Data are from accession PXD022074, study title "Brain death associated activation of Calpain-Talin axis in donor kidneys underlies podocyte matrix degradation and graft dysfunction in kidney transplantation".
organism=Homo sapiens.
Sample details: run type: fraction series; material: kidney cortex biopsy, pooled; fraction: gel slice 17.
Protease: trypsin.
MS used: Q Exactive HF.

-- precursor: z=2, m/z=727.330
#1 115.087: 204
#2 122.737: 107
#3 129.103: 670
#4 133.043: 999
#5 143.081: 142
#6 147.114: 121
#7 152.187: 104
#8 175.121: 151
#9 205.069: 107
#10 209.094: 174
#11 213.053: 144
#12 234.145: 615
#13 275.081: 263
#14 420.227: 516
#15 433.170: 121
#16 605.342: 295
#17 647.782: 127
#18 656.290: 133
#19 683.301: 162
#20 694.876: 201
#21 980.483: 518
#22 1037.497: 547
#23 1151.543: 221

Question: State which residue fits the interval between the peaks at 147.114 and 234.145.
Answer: The separation is 87.031, consistent with serine (S) at residue mass 87.032.

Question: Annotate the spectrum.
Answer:
147.11: y1
234.15: y2
420.23: y3
605.34: y5
980.48: y8
1037.50: y9
1151.54: y10
656.29: y11++
143.08: b2
129.10: y1-H2O
647.78: y11-NH3++
683.30: y12-NH3++
115.09: a2
275.08: internal C[Carbamidomethyl]N
433.17: internal GPYD
133.04: imm(C(cam))

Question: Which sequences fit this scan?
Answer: {"AAC[Carbamidomethyl]NGPYDGKWSK": "99%"}

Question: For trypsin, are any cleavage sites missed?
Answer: 1 altogether: after K10.

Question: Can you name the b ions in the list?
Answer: b2.

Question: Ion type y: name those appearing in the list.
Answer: y1, y2, y3, y5, y8, y9, y10 and y11.